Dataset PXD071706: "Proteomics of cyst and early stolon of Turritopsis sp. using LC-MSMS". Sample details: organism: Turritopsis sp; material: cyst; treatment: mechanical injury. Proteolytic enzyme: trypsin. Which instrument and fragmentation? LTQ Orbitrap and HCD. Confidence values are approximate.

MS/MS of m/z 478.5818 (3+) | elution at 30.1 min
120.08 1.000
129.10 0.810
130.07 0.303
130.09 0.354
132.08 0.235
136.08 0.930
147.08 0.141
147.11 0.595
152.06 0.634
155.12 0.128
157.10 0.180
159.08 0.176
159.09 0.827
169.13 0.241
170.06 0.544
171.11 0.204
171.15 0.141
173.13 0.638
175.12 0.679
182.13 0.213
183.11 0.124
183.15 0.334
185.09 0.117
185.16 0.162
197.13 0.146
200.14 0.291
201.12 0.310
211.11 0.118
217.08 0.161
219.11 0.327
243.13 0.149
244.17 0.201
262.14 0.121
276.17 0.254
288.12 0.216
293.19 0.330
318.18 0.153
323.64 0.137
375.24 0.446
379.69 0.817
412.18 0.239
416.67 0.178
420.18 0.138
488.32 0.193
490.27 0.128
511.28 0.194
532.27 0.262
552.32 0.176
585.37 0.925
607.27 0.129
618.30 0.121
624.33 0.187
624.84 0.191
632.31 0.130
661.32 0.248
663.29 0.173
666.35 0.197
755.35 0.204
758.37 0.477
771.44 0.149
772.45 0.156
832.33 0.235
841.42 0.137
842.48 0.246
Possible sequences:
  WGPNHAADPIVTR, very strong
Chemical formula: C64H96N20O18; Theoretical neutral mass: 1432.7211 Da; Explained intensity: 27%; Cleavages seen: 9 of 12
Peak assignments: [(175.12, "y1"), (276.17, "y2"), (375.24, "y3"), (488.32, "y4"), (585.37, "y5"), (293.19, "y5 2+"), (771.44, "y7"), (842.48, "y8"), (490.27, "y9 2+"), (624.33, "y12 2+"), (288.12, "b5-NH3 2+"), (323.64, "b6-NH3 2+"), (832.33, "b8-NH3"), (416.67, "b8-NH3 2+"), (159.09, "imm. W")]